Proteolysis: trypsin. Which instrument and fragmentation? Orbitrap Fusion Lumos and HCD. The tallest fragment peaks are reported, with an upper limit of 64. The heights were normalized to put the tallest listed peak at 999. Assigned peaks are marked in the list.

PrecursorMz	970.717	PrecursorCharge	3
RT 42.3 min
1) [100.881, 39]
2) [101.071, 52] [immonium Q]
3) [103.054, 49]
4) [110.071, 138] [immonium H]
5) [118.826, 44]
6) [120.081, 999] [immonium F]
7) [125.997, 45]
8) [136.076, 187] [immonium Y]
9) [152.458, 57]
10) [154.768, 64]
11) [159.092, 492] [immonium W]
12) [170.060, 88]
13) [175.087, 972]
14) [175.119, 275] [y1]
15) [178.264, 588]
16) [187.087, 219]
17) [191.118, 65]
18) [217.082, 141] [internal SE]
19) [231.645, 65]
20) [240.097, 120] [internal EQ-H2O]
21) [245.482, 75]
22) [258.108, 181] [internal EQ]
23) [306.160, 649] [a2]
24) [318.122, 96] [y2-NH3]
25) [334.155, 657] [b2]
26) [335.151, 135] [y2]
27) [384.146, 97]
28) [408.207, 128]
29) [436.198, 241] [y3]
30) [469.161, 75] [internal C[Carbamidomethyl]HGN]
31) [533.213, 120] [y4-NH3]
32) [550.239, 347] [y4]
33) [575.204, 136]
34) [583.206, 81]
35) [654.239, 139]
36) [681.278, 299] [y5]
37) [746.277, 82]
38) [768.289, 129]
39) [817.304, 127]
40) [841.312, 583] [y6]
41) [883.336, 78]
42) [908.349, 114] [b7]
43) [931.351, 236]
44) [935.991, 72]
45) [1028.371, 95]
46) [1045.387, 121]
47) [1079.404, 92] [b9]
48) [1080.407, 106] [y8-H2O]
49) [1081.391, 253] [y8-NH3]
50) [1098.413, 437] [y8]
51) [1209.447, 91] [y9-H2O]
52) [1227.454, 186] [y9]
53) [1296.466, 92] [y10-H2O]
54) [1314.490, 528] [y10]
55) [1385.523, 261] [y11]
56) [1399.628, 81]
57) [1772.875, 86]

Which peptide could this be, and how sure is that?
FWYGGC[Carbamidomethyl]HGNANNFASEQEC[Carbamidomethyl]MNTC[Carbamidomethyl]R (confidence 0.99)

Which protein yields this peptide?
Papilin (Papln, Q9EPX2), residues 778 to 801.

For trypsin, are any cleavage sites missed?
Zero missed sites.

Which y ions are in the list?
y1, y2, y3, y4, y5, y6, y8, y9, y10 and y11.